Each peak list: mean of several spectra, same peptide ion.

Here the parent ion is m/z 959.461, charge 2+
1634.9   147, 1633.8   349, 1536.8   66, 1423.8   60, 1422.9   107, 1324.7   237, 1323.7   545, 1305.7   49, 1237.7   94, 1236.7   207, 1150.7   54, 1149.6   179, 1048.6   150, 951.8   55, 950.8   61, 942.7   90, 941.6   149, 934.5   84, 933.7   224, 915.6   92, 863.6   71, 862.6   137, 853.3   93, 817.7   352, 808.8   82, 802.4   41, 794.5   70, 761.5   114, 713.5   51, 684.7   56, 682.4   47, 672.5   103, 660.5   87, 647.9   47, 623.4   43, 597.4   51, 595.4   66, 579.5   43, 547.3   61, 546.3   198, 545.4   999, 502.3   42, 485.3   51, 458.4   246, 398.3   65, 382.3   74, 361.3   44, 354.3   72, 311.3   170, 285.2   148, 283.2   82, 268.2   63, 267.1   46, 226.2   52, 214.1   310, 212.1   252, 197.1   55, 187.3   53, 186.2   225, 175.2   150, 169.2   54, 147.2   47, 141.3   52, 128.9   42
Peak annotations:
mz,ion
175.2,y1
361.3,y3
545.4,y5
660.5,y6
761.5,y7
862.6,y8
933.7,y9
1048.6,y10
1149.6,y11
1236.7,y12
1323.7,y13
1422.9,y14
1536.8,y15
1633.8,y16
817.7,y16²⁺
853.3,y17²⁺
214.1,b2
285.2,b3
382.3,b4
595.4,b6
682.4,b7
915.6,y9-H2O
458.4,y9-H2O²⁺
1305.7,y13-H2O
197.1,b2-NH3
267.1,b3-H2O
268.2,b3-NH3
186.2,a2
354.3,a4
950.8,parent-H2O²⁺
546.3,y5 13C
863.6,y8 13C
934.5,y9 13C
1150.7,y11 13C
1237.7,y12 13C
1324.7,y13 13C
1423.8,y14 13C
1634.9,y16 13C
Proposed peptide: NVAPNVSSTDATTDPSSVR
Estimated probability: 99%
Mods: none
Elemental formula: C77H128N24O33
Calculated mass: 1916.9076 Da
Matched intensity: 77%
Bond coverage: 15 of 18

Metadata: Organism(s): Zea mays. Fragmentation technique: HCD. Expect fragment mass errors of up to 0.5 m/z.